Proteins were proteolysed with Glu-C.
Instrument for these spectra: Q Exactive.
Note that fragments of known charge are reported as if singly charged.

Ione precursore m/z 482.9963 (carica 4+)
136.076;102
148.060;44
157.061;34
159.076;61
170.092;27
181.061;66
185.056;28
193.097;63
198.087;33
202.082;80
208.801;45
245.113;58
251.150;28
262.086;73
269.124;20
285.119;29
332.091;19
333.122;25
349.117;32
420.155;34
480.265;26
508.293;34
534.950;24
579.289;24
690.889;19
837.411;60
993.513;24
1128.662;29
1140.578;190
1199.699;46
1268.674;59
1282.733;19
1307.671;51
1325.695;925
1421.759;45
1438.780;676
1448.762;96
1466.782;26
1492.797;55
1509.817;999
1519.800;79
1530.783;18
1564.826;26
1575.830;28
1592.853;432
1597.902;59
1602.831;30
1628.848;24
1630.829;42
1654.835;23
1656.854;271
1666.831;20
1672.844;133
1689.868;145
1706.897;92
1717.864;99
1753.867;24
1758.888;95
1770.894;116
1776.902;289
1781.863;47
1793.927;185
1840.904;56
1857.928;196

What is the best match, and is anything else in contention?
ASNM(+15.99)ALGKFRAALRDYE
Estimated confidence: 99%

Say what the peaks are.
mz,ion
1509.817,y13
1325.695,y11
1438.780,y12
1592.853,y14-CH4SO
1656.854,y14
1857.928,y16
1140.578,y9
1793.927,y16-CH4SO
1770.894,y15
136.076,Imm-Y
1706.897,y15-CH4SO
202.082,int(SN)
262.086,int(NM(+15.99))
159.076,b2
837.411,y7
1268.674,y10
1840.904,y16-NH3
1492.797,y13-NH3
1421.759,y12-NH3
148.060,y1
420.155,b4
349.117,int(SNM(+15.99))
480.265,y12+++
333.122,int(NM(+15.99)A)
993.513,y8
1753.867,y15-NH3